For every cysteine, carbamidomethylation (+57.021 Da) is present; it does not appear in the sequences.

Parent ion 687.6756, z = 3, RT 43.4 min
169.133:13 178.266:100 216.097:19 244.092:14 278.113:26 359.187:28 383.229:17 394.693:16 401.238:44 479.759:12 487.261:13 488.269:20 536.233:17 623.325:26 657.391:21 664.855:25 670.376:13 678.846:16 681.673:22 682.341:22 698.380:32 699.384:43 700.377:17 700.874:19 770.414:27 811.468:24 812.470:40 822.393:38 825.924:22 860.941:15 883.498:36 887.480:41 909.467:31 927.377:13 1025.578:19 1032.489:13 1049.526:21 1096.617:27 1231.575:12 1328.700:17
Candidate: QDPASYAPDTKPSDLQLSK
Match probability: 90%
Lower-ranked matches: nothing close
PTMs: none | Elemental formula: C89H141N23O33 | Precursor mass error: -0.6 ppm | Intensity explained: 24% | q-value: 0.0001
Annotation: 887.480 [y8]; 909.467 [y17²⁺]; 664.855 [y12²⁺]; 681.673 [p-H2O³⁺]; 700.874 [y13²⁺ 13C]; 216.097 [a2]; 700.377 [y13²⁺]; 1328.700 [y12]; 860.941 [y16²⁺]; 244.092 [b2]; 927.377 [b9-H2O]

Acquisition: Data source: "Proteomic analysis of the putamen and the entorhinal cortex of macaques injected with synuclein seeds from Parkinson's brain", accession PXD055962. Sample conditions: organism: Papio (baboon). Digested with trypsin. Mass spectrometer: Orbitrap Fusion Lumos. Fragmentation method: HCD.